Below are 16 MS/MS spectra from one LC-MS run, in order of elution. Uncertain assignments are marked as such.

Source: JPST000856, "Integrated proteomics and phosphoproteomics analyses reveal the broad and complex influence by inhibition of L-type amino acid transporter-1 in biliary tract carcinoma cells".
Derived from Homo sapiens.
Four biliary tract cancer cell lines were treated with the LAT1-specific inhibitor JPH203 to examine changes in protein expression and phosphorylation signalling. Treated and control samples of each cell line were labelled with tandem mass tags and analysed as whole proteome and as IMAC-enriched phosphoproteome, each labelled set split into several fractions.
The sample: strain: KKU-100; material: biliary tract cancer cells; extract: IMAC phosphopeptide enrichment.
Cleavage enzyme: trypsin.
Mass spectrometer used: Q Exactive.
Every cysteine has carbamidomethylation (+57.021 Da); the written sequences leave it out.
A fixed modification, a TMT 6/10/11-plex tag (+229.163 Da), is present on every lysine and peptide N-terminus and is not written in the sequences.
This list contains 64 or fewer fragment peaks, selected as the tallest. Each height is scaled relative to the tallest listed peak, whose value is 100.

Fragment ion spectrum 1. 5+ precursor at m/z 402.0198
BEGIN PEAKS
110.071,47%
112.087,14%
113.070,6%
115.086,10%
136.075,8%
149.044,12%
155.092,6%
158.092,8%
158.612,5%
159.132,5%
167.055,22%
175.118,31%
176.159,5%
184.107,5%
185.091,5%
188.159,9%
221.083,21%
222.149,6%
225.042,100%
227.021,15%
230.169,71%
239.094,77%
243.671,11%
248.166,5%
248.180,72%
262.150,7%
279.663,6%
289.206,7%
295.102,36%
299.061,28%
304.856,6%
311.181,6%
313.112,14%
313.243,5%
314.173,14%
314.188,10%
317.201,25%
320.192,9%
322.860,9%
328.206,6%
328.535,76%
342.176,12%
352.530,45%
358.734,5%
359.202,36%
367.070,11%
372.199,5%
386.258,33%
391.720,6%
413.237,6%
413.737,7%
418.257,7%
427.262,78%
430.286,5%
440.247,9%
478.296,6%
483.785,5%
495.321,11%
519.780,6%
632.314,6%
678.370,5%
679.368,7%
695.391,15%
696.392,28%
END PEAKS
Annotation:
y1: 175.118
y2: 262.150
y3: 359.202
y4++: 358.734
y5++: 427.262
b1: 317.201
b2: 430.286
y1-NH3: 158.092
y3-NH3: 342.176
y5-H2O++: 418.257
y9-H2O++: 696.392
b4-H3PO4++: 328.206
a1: 289.206
immonium H: 110.071
immonium R-NH3: 112.087
intact tag: 230.169
Peptide call: SLS(+79.97)RERN(+0.98)HKPSR
Match probability: 70%
Could also be: SLS(+79.97)RERNHKPSR isolated at M+1 (20%)

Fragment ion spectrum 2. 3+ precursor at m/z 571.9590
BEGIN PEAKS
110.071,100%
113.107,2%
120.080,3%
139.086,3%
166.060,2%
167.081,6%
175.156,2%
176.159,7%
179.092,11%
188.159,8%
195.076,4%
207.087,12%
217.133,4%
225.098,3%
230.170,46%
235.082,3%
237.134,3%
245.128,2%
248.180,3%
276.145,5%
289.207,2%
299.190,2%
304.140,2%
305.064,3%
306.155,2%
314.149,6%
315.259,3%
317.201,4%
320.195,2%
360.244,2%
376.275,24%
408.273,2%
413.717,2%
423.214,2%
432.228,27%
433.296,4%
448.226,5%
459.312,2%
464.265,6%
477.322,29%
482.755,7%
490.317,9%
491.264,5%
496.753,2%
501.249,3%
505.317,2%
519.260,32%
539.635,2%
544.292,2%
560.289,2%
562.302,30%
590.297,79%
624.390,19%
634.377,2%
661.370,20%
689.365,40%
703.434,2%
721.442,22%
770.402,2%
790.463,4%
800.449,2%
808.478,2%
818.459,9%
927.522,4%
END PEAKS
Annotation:
y1: 376.275
y2: 477.322
y3: 624.390
y4: 721.442
b1: 317.201
b2: 432.228
b3: 519.260
b4: 590.297
b5: 689.365
b6++: 413.717
y2-H2O: 459.312
y4-H2O: 703.434
y5-H3PO4: 790.463
y6-H3PO4: 927.522
y6-H3PO4++: 464.265
b3-H2O: 501.249
b7-H3PO4++: 448.226
b8-H3PO4++: 496.753
a1: 289.207
a3: 491.264
a4: 562.302
a5: 661.370
internal PF-CO: 217.133
internal VH: 237.134
internal PF: 245.128
internal HS(+79.97): 305.064
immonium H: 110.071
immonium F: 120.080
intact tag: 230.170
Peptide call: SDSAVHS(+79.97)PFTK
Match probability: 99%
Could also be: none close
Order not shown by the fragments: none

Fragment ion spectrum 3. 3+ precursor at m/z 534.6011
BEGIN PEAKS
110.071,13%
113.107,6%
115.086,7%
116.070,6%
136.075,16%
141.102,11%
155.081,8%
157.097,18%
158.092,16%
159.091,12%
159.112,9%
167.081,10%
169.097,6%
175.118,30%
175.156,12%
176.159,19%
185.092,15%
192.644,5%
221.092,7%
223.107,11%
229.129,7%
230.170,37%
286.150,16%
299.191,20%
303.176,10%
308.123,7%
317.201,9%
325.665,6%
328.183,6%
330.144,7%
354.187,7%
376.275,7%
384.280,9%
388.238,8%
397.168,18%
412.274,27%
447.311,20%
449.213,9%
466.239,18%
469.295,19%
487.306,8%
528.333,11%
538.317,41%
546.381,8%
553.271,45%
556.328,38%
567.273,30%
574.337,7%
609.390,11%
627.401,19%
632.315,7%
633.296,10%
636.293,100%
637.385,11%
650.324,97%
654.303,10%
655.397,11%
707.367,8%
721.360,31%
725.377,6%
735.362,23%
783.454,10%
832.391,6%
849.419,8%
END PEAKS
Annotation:
y1: 175.118
y3: 303.176
y4: 466.239
y5: 553.271
y6: 650.324
y6++: 325.665
y7: 721.360
y8: 849.419
b1: 397.168
b3: 567.273
b4: 654.303
y1-NH3: 158.092
y2-NH3: 229.129
y3-NH3: 286.150
y4-NH3: 449.213
y6-H2O: 632.315
y6-NH3: 633.296
y8-NH3: 832.391
b2-H3PO4: 412.274
b3-H3PO4: 469.295
b4-H3PO4: 556.328
b4-H2O: 636.293
b5-H3PO4: 655.397
b5-H2O: 735.362
b6-H3PO4: 783.454
internal AP-CO: 141.102
internal PS-CO: 157.097
internal PS-H2O: 167.081
internal AP: 169.097
internal PS: 185.092
internal YG: 221.092
internal SYG: 308.123
immonium Y: 136.075
intact tag: 230.170
Peptide call: S(+79.97)LGSVQAPSYGAR
Match probability: 99%
Could also be: none close
Order not shown by the fragments: L2-G3, G11-A12

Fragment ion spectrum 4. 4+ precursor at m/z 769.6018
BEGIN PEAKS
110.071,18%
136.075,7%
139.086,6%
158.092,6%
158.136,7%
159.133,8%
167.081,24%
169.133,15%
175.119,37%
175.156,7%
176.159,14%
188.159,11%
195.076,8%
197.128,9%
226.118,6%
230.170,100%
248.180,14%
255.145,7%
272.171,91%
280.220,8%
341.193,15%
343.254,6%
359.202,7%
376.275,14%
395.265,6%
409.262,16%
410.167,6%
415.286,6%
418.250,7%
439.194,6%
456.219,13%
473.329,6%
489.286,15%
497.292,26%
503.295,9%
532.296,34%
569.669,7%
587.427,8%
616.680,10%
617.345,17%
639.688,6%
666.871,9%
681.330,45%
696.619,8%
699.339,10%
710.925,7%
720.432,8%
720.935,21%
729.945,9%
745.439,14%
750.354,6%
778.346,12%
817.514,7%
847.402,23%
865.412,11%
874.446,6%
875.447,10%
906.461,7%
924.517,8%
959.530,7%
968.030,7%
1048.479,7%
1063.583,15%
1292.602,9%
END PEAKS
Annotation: nothing assigned
Peptide call: unidentified

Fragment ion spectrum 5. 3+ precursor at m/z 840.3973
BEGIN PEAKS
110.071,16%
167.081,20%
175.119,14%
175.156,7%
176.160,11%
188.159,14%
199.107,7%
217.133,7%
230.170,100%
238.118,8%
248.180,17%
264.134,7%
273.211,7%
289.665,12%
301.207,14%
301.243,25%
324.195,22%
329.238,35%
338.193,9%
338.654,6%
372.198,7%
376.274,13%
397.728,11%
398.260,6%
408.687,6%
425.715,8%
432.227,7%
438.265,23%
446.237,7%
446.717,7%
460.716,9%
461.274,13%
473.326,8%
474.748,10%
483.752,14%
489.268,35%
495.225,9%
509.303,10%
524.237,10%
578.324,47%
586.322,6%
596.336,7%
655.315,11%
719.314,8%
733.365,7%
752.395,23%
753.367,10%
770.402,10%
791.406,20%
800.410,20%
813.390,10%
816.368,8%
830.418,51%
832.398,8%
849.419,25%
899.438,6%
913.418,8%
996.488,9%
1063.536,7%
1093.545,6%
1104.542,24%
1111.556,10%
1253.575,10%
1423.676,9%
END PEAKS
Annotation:
y1: 175.119
y6: 719.314
y7: 816.368
y7++: 408.687
y8: 913.418
b1: 301.207
b2: 438.265
b3: 509.303
b4++: 338.654
b6++: 460.716
y3-CH4SO: 372.198
y6-CH4SO: 655.315
y8-CH4SO: 849.419
y11-CH4SO: 1104.542
b4-H3PO4: 578.324
b4-H3PO4++: 289.665
b5-H3PO4++: 338.193
b7-H2O++: 495.225
b8-H3PO4++: 483.752
a1: 273.211
immonium H: 110.071
intact tag: 230.170
Peptide call: AHAS(+79.97)PFSGALTPSAPPGPEM(+15.99)NR isolated at M+2
Match probability: 98%
Could also be: none close
Order not shown by the fragments: P5-F6, S7-A14, G17-N21

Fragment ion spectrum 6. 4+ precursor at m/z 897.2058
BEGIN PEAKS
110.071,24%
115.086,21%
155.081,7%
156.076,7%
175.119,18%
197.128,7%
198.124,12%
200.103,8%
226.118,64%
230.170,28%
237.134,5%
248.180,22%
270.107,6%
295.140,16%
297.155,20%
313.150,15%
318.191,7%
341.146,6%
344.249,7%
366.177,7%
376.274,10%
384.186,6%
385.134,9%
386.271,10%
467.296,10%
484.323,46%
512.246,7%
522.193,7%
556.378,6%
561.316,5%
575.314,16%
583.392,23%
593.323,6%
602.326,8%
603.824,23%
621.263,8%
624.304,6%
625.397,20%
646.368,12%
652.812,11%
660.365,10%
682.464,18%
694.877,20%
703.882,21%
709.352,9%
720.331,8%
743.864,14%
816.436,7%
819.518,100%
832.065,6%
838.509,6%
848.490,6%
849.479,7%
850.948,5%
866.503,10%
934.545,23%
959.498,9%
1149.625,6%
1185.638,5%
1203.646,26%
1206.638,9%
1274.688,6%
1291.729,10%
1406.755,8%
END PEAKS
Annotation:
y1: 175.119
y4: 484.323
y5: 583.392
y6: 682.464
y7: 819.518
y8: 934.545
y11: 1203.646
y11++: 602.326
y12: 1274.688
b1: 386.271
b3: 556.378
b10++: 624.304
b11++: 652.812
b12++: 709.352
y4-NH3: 467.296
y11-H2O: 1185.638
y11-H2O++: 593.323
b4-H3PO4: 625.397
b7-H3PO4: 866.503
b10-H3PO4: 1149.625
b10-H3PO4++: 575.314
b11-H3PO4: 1206.638
b11-H3PO4++: 603.824
b12-H3PO4++: 660.365
b13-H3PO4: 1406.755
b13-H3PO4++: 703.882
b13-H2O++: 743.864
b15-H3PO4++: 816.436
b18-H3PO4++: 959.498
internal GP: 155.081
internal VP: 197.128
internal PQ-CO: 198.124
internal AQ: 200.103
internal PQ: 226.118
internal HV: 237.134
internal PGD: 270.107
internal SPQ-H2O: 295.140
internal QAP: 297.155
internal SPQ: 313.150
internal PGEG: 341.146
internal PQSA: 384.186
internal PGDN(+0.98): 385.134
internal PQSAQ: 512.246
internal PGDN(+0.98)H: 522.193
internal PGDN(+0.98)HV: 621.263
immonium H: 110.071
intact tag: 230.170
Peptide call: RVAS(+79.97)GPSPGEGISPQSAQAPQAPGDN(+0.98)HVVPVLR
Match probability: 90%
Could also be: none close
Order not shown by the fragments: V2-A3, S4-E10, S13-Q21, P23-D25, P30-L32

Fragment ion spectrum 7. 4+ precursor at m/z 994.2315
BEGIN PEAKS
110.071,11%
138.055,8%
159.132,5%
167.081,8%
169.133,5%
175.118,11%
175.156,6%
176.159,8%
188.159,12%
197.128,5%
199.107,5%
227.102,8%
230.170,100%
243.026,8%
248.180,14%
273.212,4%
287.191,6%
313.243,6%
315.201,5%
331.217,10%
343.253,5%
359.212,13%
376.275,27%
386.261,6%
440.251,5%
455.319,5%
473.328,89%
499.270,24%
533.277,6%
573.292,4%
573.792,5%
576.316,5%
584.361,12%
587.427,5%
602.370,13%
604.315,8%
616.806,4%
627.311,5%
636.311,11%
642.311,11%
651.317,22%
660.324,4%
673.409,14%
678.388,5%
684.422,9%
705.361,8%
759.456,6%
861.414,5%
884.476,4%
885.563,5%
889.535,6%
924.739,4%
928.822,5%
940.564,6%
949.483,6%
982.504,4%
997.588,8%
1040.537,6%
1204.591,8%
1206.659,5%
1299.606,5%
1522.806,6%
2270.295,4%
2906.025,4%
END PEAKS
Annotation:
y1: 376.275
y2: 473.328
y3: 602.370
y4: 673.409
y7: 940.564
y8: 997.588
b1: 359.212
b3: 533.277
b4: 604.315
b5: 705.361
y2-H2O: 455.319
y3-H2O: 584.361
y9-H2O++: 573.792
b7-H3PO4: 861.414
b9-H3PO4++: 573.292
b10-H3PO4++: 616.806
b11-H3PO4++: 660.324
a1: 331.217
a4: 576.316
internal PYGTLK: 889.535
intact tag: 230.170
Peptide call: ESSATS(+79.97)SQRSSPYGTLKPEEM(+15.99)S(+79.97)GPGLAEPK isolated at M+2
Match probability: 15%
Could also be: ESSATSS(+79.97)QRSSPYGTLKPEEM(+15.99)S(+79.97)GPGLAEPK isolated at M+2 (10%); ESSATS(+79.97)SQRSSPYGT(+79.97)LKPEEM(+15.99)SGPGLAEPK isolated at M+2 (10%); ESSATSS(+79.97)QRSSPYGT(+79.97)LKPEEM(+15.99)SGPGLAEPK isolated at M+2 (10%); something else (55%)

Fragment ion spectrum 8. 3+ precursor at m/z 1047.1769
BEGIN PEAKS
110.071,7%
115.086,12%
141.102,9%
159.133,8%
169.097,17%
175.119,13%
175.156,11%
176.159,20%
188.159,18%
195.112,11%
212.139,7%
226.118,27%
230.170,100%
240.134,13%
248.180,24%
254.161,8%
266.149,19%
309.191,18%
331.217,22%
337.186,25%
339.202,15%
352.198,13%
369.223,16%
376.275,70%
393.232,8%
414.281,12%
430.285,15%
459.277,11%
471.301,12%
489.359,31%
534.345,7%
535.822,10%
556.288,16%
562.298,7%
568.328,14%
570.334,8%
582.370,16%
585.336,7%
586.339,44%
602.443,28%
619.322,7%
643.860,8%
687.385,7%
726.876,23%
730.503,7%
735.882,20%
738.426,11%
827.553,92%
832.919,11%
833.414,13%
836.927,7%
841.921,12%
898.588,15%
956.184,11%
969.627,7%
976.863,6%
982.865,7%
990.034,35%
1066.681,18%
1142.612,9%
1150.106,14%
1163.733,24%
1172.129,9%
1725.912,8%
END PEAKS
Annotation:
y1: 376.275
y2: 489.359
y3: 602.443
y4: 730.503
y5: 827.553
y5++: 414.281
y6: 898.588
y7: 969.627
y8: 1066.681
y9: 1163.733
y9++: 582.370
b4-H3PO4++: 471.301
b5-H3PO4++: 535.822
b6-H2O++: 619.322
b7-H3PO4++: 643.860
internal PAA: 240.134
internal PPA: 266.149
internal PPAA: 337.186
internal PQL: 339.202
internal PPAAPQ: 562.298
intact tag: 230.170
Peptide call: KRES(+79.97)ESES(+79.97)DET(+79.97)PPAAPQLIK
Match probability: 50%
Could also be: KRES(+79.97)ES(+79.97)ESDET(+79.97)PPAAPQLIK (25%); KRES(+79.97)ES(+79.97)ES(+79.97)DETPPAAPQLIK (15%)

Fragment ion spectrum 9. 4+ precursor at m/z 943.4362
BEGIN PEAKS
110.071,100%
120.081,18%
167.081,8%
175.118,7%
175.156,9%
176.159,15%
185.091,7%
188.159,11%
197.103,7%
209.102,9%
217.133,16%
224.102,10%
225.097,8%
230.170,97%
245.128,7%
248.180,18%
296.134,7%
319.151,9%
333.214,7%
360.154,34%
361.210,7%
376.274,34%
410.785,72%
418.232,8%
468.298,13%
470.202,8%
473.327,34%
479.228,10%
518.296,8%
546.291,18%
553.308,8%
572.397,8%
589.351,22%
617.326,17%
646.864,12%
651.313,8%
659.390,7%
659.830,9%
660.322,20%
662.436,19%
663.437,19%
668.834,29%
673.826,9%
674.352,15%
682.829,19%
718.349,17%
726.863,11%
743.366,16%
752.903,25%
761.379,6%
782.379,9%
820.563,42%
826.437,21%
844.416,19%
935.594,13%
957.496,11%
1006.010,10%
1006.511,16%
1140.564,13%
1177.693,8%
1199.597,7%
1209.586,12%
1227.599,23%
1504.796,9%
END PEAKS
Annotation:
y1: 376.274
y3: 820.563
y3++: 410.785
y4: 935.594
y4++: 468.298
y6: 1177.693
y6++: 589.351
y7++: 646.864
y9: 1504.796
y9++: 752.903
y10++: 826.437
y13++: 1006.010
b1: 361.210
b2: 418.232
b3: 546.291
b4: 617.326
b5: 674.352
b6: 761.379
b6-H2O: 743.366
b7-H2O: 844.416
a1: 333.214
a3: 518.296
internal HA: 209.102
internal PF-CO: 217.133
internal PF: 245.128
internal PFD: 360.154
immonium H: 110.071
immonium F: 120.081
intact tag: 230.170
y13++ isotope: 1006.511
Peptide call: MGQAGSTIS(+79.97)NS(+79.97)HAQPFDFPDDNQN(+0.98)SKK isolated at M+1
Match probability: 90%
Could also be: none close
Order not shown by the fragments: T7-Q14, P15-D17, P19-D20, N22-Q23, S25-K26

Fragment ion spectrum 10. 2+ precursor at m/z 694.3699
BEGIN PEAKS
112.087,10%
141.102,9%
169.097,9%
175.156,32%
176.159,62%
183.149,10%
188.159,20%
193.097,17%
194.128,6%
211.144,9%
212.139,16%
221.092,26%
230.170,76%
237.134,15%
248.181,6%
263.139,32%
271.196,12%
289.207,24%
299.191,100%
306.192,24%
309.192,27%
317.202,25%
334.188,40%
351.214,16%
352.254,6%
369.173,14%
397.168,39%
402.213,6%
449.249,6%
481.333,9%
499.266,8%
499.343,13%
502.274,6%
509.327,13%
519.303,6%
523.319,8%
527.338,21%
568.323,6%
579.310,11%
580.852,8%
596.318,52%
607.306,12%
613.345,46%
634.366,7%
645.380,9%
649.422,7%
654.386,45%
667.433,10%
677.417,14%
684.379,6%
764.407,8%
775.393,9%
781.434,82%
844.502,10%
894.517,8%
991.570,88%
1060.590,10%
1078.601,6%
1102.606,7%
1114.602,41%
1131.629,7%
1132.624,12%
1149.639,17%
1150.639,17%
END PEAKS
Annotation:
y2: 263.139
y5: 613.345
y6: 684.379
y7: 781.434
y8: 894.517
y9: 991.570
b1: 397.168
b3: 607.306
b5: 775.393
y3-NH3: 402.213
y4-NH3: 499.266
y5-NH3: 596.318
y7-NH3: 764.407
b3-H3PO4: 509.327
b5-H3PO4: 677.417
a1: 369.173
a3: 579.310
precursor-H3PO4++: 645.380
internal PPR: 351.214
internal PAPPR: 519.303
immonium R-NH3: 112.087
intact tag: 230.170
Peptide call: S(+79.97)PLPAPPRPF
Match probability: 99%
Could also be: none close
Order not shown by the fragments: P6-R8, P9-F10

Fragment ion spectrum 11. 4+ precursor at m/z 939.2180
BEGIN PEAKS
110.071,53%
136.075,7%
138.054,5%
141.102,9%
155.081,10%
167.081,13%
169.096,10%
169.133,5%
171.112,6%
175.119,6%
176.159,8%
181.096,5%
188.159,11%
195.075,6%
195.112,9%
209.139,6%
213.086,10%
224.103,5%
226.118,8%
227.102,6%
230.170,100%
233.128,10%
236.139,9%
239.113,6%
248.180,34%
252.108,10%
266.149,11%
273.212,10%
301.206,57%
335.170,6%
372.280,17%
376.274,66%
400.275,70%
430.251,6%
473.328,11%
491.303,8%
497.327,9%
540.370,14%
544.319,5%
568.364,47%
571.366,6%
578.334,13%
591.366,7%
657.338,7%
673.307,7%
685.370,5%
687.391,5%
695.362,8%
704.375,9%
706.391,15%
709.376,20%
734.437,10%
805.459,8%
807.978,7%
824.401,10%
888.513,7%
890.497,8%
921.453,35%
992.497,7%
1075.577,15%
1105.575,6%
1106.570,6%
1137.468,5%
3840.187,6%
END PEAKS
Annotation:
y1: 376.274
y2: 491.303
y3: 578.334
y4: 709.376
y5: 824.401
y6: 921.453
y7: 992.497
y8: 1105.575
y19++: 1075.577
b1: 301.206
b2: 400.275
b3: 497.327
b4: 568.364
b6-H3PO4: 734.437
b8-H3PO4: 888.513
a1: 273.212
a2: 372.280
a4: 540.370
internal PA-CO: 141.102
internal PG: 155.081
internal PA: 169.096
internal LG: 171.112
internal PP: 195.112
internal PD: 213.086
internal PE: 227.102
internal TH: 239.113
internal HN: 252.108
internal PAP: 266.149
immonium H: 110.071
intact tag: 230.170
y8 isotope: 1106.570
Peptide call: AVPAPS(+79.97)PGPTHNS(+79.97)PELGRPPAAGVLAPDMSDK isolated at M+2
Match probability: 75%
Could also be: AVPAPS(+79.97)PGPT(+79.97)HNSPELGRPPAAGVLAPDMSDK isolated at M+2 (10%); something else (15%)

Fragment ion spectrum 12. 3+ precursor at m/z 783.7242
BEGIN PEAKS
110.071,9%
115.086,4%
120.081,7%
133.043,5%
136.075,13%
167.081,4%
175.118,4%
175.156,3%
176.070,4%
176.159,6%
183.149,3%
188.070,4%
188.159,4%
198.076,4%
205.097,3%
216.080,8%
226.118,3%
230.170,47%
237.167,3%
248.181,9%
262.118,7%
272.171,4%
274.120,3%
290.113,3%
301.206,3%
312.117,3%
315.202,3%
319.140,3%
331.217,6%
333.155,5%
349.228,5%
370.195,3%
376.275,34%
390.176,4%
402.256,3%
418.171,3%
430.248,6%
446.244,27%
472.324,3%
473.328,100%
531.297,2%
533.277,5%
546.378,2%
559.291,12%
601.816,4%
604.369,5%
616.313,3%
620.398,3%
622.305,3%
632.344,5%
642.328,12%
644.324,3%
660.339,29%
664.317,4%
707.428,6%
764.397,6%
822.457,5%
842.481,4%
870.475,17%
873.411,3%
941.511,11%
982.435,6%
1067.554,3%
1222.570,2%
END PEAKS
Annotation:
y1: 376.275
y2: 473.328
y2++: 237.167
y3: 620.398
y4: 707.428
y5: 822.457
b1: 301.206
b2: 430.248
b3: 559.291
b4: 660.339
b6: 870.475
b7: 941.511
b4-H2O: 642.328
b9-H3PO4: 1067.554
a2: 402.256
a3: 531.297
a4: 632.344
a6: 842.481
immonium F: 120.081
immonium Y: 136.075
intact tag: 230.170
Peptide call: AEETPLAGS(+79.97)YGAADSFPK
Match probability: 90%
Could also be: AEETPLAGSY(+79.97)GAADSFPK (10%)
Order not shown by the fragments: P5-L6, G8-A13

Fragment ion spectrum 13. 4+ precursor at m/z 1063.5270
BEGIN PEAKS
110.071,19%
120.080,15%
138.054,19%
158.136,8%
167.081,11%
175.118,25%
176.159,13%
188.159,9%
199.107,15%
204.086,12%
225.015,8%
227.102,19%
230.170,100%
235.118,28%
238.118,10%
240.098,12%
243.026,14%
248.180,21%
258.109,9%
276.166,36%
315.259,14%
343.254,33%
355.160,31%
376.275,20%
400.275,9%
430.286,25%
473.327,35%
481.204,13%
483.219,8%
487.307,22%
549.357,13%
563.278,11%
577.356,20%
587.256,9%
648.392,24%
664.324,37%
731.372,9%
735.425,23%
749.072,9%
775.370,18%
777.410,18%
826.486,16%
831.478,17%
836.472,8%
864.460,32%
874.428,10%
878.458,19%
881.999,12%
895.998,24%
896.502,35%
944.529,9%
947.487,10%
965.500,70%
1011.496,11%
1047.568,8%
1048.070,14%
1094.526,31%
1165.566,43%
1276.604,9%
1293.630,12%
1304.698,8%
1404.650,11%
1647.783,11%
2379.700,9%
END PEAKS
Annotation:
y1: 175.118
y2: 276.166
y5: 563.278
y6: 664.324
y7: 777.410
y8: 878.458
y10: 1094.526
y11: 1165.566
y12: 1293.630
y15: 1647.783
b1: 343.254
b2: 430.286
b3: 577.356
b4: 648.392
b5: 735.425
b6: 864.460
b7: 965.500
b10: 1304.698
b11++: 831.478
b12++: 895.998
b13++: 944.529
b15+++: 731.372
y12-NH3: 1276.604
y13-NH3: 1404.650
b15-H3PO4++: 1047.568
a1: 315.259
a3: 549.357
a6: 836.472
internal TP: 199.107
internal EP: 227.102
internal PH: 235.118
internal EQ-H2O: 240.098
internal EQ: 258.109
internal QPE: 355.160
internal QPEQ: 483.219
internal EK: 487.307
internal PLEKE: 826.486
immonium H: 110.071
immonium F: 120.080
intact tag: 230.170
b12++ isotope: 896.502
b15-H3PO4++ isotope: 1048.070
Peptide call: LSFASETPLEKEPHS(+79.97)PADQPEQQAESTLTSAETR isolated at M+1
Match probability: 95%
Could also be: none close
Order not shown by the fragments: P8-E10, H14-S15, P16-Q19, P20-Q22, E25-S26, S30-E32

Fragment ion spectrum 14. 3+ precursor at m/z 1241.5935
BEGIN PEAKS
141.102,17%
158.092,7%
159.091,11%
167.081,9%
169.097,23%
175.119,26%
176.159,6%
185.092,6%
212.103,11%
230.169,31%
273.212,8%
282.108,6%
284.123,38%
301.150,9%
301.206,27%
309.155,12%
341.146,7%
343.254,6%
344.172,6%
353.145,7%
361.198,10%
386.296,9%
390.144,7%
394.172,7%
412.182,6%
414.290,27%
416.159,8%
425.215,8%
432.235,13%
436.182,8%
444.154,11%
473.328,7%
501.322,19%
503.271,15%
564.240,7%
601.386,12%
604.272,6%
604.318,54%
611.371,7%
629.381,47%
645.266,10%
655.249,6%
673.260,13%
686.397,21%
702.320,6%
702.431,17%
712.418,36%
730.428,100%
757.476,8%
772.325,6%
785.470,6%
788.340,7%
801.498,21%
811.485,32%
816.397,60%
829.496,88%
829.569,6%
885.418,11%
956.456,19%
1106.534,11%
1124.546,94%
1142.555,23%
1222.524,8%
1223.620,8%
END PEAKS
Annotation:
y1: 175.119
y2: 361.198
y3: 432.235
y4: 503.271
y5: 604.318
y7: 816.397
y11: 1222.524
b1: 301.206
b2: 414.290
b3: 501.322
b4: 629.381
b5: 730.428
b6: 829.496
y1-NH3: 158.092
y2-NH3: 344.172
y6-NH3: 702.320
y8-H3PO4: 885.418
y9-H3PO4: 956.456
y11-H3PO4: 1124.546
y12-H3PO4: 1223.620
b4-H2O: 611.371
b5-H2O: 712.418
b6-H2O: 811.485
a1: 273.212
a2: 386.296
a3: 473.328
a4: 601.386
a5: 702.431
a6: 801.498
internal PA-CO: 141.102
internal PS-H2O: 167.081
internal PA: 169.097
internal PS: 185.092
internal PAD: 284.123
internal CTGA: 390.144
internal PADC: 444.154
immonium W: 159.091
intact tag: 230.169
Peptide call: ALSQTVPSSGTNGVSLPADCTGAVPAAS(+79.97)PDTAAWR isolated at M+1
Match probability: 90%
Could also be: none close
Order not shown by the fragments: P7-V24, P25-S28, P29-D30

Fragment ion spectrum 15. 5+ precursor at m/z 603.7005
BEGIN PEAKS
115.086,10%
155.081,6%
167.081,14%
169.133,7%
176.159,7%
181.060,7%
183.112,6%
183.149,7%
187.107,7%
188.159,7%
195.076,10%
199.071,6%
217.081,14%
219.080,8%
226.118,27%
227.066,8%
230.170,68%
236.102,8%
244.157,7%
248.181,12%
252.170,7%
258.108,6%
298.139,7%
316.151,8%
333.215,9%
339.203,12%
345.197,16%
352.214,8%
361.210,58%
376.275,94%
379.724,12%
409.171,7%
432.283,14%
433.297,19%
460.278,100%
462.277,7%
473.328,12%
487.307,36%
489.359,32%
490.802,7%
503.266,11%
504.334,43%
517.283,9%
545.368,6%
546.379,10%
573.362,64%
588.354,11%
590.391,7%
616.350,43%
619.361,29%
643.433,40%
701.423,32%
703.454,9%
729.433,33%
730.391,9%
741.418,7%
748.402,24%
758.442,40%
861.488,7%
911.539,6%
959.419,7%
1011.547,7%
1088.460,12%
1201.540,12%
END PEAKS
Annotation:
y1: 376.275
y2: 504.334
y3: 619.361
y4: 748.402
y5: 861.488
b1: 361.210
b2: 460.278
b3: 573.362
b4: 701.423
b5: 758.442
y2-NH3: 487.307
y2-NH3++: 244.157
y4-H2O: 730.391
b5-NH3: 741.418
b8-H3PO4: 1011.547
a1: 333.215
a2: 432.283
a3: 545.368
internal GP: 155.081
internal TD-H2O: 199.071
internal TD: 217.081
internal AM(+15.99): 219.080
internal PQ: 226.118
internal GEA: 258.108
internal VTD-H2O: 298.139
internal VTD: 316.151
intact tag: 230.170
Peptide call: MVIQGPSS(+79.97)PQGEAM(+15.99)VTDVLEDQK isolated at M+1
Match probability: 70%
Could also be: MVIQGPS(+79.97)SPQGEAM(+15.99)VTDVLEDQK isolated at M+1 (25%)

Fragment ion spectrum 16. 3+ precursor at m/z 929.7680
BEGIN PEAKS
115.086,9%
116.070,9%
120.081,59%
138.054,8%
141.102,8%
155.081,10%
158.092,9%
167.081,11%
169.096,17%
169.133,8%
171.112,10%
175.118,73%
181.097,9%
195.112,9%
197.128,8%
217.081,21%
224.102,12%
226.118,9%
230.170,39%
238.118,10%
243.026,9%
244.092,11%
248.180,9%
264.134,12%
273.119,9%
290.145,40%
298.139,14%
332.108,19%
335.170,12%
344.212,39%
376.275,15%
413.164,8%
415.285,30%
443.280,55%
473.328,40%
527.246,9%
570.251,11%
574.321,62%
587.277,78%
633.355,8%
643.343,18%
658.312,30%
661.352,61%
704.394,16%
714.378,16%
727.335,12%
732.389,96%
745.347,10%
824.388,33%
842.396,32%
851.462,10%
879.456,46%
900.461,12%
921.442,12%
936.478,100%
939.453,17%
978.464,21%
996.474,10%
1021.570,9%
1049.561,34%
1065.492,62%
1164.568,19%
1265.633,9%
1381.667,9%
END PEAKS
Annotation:
y1: 175.118
y2: 290.145
y5: 587.277
y6: 658.312
y7: 745.347
y8: 842.396
y9: 939.453
y10: 996.474
b1: 344.212
b2: 443.280
y1-NH3: 158.092
y2-NH3: 273.119
y5-NH3: 570.251
y7-H2O: 727.335
y8-H2O: 824.388
y9-H2O: 921.442
y10-H2O: 978.464
y11-H3PO4: 1065.492
y12-H3PO4: 1164.568
a2: 415.285
internal AP-CO: 141.102
internal GP: 155.081
internal AP: 169.096
internal GL: 171.112
internal PP: 195.112
internal TD: 217.081
internal DQ: 244.092
internal PAE: 298.139
internal TDD: 332.108
internal PAED: 413.164
immonium F: 120.081
intact tag: 230.170
Peptide call: NVM(+15.99)SAFGLTDDQVS(+79.97)GPPSAPAEDR isolated at M+1
Match probability: 65%
Could also be: NVM(+15.99)S(+79.97)AFGLTDDQVSGPPSAPAEDR isolated at M+1 (15%); NVM(+15.99)SAFGLTDDQVSGPPS(+79.97)APAEDR isolated at M+1 (5%)